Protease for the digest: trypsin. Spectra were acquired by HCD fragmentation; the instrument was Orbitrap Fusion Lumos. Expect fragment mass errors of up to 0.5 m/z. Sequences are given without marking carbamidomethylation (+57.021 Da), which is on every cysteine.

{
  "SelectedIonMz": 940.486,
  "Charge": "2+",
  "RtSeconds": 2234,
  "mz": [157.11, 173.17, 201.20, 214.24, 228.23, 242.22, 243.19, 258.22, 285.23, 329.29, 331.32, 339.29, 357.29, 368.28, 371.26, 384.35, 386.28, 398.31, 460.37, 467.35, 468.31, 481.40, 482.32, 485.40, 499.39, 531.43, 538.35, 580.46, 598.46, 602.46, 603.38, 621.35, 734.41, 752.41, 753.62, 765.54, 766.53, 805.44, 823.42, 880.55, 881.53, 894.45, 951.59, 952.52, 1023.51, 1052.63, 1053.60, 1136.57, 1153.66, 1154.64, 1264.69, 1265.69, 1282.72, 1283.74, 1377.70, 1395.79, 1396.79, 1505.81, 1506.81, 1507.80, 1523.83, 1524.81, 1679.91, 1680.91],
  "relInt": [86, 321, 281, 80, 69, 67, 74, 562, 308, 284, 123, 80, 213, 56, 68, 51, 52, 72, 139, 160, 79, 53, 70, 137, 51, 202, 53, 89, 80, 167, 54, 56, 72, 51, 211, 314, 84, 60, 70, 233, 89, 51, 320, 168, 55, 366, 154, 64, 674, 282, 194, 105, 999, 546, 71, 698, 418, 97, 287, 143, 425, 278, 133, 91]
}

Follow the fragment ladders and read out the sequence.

For the precursor at m/z 940.486 in charge state 2+, the neutral mass is 1878.957 Da.

y series (read from the C-terminus; start 19.018, water plus a proton):
y? 331.32: +312.30 = a mass that would fit R + R
y? 460.37: +129.05 = E
y? 531.43: +71.06 = A
y? 602.46: +71.03 = A
y? 765.54: +163.08 = Y
y? 880.55: +115.01 = D
y? 951.59: +71.04 = A
y? 1052.63: +101.04 = T
y? 1153.66: +101.03 = T
y? 1282.72: +129.06 = E
y? 1395.79: +113.07 = L/I
y? 1523.83: +128.04 = K/Q
y? 1679.91: +156.08 = a gap that fits R, or G + V (order open)
Step from the final y ion to the whole peptide (MH+): 200.05 = a gap that fits A + E, or L/I + S, or T + V (order open)

b series, reading in from the N-terminus, initial value a proton (1.007):
b2 201.20: +200.19 = a gap that fits A + E, or L/I + S, or T + V (order open)
b3 258.22: +57.02 = G
b4 357.29: +99.07 = V
b5 485.40: +128.11 = K/Q
b6 598.46: +113.06 = L/I

Sequence with mass gaps: [gap 200.19]GV(K/Q)LETTADYAAE[gap 312.30]. Each L may be isoleucine.

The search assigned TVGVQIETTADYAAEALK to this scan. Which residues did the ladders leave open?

The gap of 200.19 is TV, calculated 200.116.
The gap of 312.30 is ALK, calculated 312.216.
Calculated mass 1878.957 Da; observed 1878.957 Da.

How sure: secure
Fragment assignments:
331.32 y3
460.37 y4
531.43 y5
602.46 y6
765.54 y7
880.55 y8
951.59 y9
1052.63 y10
1153.66 y11
1282.72 y12
1395.79 y13
1523.83 y14
1679.91 y16
201.20 b2
258.22 b3
357.29 b4
485.40 b5
598.46 b6
242.22 y2-H2O
243.19 y2-NH3
1136.57 y11-NH3
1264.69 y12-H2O
1377.70 y13-H2O
1505.81 y14-H2O
1506.81 y14-NH3
753.62 y14-H2O++
339.29 b4-H2O
467.35 b5-H2O
580.46 b6-H2O
173.17 a2
329.29 a4
603.38 y6 isotope
766.53 y7 isotope
881.53 y8 isotope
952.52 y9 isotope
1053.60 y10 isotope
1154.64 y11 isotope
1283.74 y12 isotope
1396.79 y13 isotope
1507.80 y14-NH3 isotope
1524.81 y14 isotope
1680.91 y16 isotope